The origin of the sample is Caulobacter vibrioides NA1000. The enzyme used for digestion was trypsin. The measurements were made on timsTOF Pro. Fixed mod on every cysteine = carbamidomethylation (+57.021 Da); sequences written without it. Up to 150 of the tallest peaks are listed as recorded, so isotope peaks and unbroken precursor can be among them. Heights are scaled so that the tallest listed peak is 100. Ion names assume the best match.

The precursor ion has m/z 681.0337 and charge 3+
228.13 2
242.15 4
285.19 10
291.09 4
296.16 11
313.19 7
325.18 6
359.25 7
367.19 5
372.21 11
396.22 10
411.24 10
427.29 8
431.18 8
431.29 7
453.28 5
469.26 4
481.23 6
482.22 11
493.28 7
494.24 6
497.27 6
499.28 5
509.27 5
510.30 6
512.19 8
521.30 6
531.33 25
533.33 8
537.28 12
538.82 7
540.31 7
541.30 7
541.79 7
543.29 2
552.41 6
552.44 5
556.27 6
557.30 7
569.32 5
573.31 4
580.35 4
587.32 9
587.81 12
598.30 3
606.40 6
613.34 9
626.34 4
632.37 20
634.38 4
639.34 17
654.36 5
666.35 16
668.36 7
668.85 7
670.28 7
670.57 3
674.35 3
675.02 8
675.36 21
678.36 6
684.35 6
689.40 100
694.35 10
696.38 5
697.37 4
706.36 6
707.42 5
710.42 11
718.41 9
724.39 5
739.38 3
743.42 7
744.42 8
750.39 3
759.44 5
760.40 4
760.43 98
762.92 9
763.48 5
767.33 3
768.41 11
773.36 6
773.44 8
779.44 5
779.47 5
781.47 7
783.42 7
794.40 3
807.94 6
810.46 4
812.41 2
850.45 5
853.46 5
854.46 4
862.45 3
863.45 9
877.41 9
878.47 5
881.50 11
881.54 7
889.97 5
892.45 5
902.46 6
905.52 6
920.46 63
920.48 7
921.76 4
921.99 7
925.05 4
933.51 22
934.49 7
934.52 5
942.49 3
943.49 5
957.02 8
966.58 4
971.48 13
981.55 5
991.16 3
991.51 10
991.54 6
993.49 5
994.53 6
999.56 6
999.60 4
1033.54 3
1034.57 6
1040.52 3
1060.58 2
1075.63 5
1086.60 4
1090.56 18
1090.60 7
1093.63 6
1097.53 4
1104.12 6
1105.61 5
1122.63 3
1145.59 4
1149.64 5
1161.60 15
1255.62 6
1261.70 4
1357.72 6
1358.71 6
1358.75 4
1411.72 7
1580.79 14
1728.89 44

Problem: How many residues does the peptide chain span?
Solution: 21 residues in total.

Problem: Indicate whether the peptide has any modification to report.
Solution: Nope.

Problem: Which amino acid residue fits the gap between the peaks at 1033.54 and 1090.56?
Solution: The residue mass of glycine (G) is 57.02, which matches the gap of 57.02.

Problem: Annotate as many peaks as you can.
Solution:
y3 +LAR 359.25
y5 +TA 531.33
y6 +T 632.37
y7 +G 689.40
y8 +A 760.43
y9 +C 920.46
y10 +I 1033.54
y11 +G 1090.56
y12 +A 1161.60
y14 +PV 1357.72
y15²⁺ +K 743.42
y18 +ADG 1728.89
y20²⁺ +AL 957.02
b3 +QAL 313.19
b6 +ADG 556.27
b7 +K 684.35
y9-H2O 902.46
y11-NH3²⁺ 537.28
y16-H2O²⁺ 762.92
b3-NH3 296.16
b4-NH3 367.19
b5-H2O 481.23
b5-NH3 482.22
b7-H2O 666.35
b9-NH3 863.45
b10-H2O 933.51
b10-NH3 934.49
b11-NH3 991.51
b19-NH3²⁺ 889.97
a3 285.19
p-H2O³⁺ 675.02
p-NH3³⁺ 675.36
internal VAG 228.13
internal AGI 242.15
internal PVAGIC 598.30
b10-H2O isotope 934.52

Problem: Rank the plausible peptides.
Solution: QALADGKPVAGICAGTTALAR
Confidence in the match: 0.99

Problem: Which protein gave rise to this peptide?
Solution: ThiJ/PfpI family (CCNA_02264, A0A0H3C9E3), residues 89 to 109.

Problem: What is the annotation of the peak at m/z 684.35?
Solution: The m/z 684.35 peak is b7, meaning the first 7 residues (QALADGK), charge 1+.

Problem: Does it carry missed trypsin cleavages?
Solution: There are none.

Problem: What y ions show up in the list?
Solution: y3, y5, y6, y7, y8, y9, y10, y11, y12, y14, y15, y18 and y20.